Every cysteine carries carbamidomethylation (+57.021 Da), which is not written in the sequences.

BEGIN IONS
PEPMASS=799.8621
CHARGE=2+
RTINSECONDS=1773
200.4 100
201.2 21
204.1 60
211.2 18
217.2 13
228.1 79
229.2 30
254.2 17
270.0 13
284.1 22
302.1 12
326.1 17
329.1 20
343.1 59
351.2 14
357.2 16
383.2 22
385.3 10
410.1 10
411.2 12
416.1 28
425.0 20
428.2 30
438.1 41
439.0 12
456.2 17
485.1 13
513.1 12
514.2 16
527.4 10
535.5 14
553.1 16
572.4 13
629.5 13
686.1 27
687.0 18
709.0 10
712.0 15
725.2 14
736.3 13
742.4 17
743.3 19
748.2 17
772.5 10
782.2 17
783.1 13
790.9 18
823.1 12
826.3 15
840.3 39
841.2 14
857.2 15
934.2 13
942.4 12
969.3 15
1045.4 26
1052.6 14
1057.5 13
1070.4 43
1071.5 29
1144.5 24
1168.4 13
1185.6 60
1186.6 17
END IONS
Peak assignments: y2 (204.1), y3 (351.2), y4 (438.1), y5 (553.1), y7 (840.3), y8 (969.3), y9 (1070.4), y10 (1185.6), b2 (228.1), b3 (343.1), b2-NH3 (211.2), b3-NH3 (326.1), b10-NH3 (1144.5), parent-H2O^2 (790.9), y4+i (439.0), y7+i (841.2), y9+i (1071.5), y10+i (1186.6)
Matches: {"NIDADTEMRDSFGK": 0.99}
Mods: none
Formula: C65H103N19O26S
Calculated mass: 1597.7042 Da
Intensity explained: 41%
Cleavages seen: 10 of 13
Species: Bacillus subtilis
Neutral mass: 1597.710 Da
Residues whose order the peaks leave open: N1-I2, M8-R9, G13-K14

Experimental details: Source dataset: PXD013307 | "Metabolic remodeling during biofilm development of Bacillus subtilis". Source species: Bacillus subtilis subsp. subtilis NCIB 3610 = ATCC 6051 = DSM 10. Sample conditions: strain: NCIB 3610; material: pellicle biofilm cells; time: 28 h. Proteins were proteolysed with trypsin. Peptide fragmentation: HCD. MS2 resolution: low (0.5 m/z tolerance).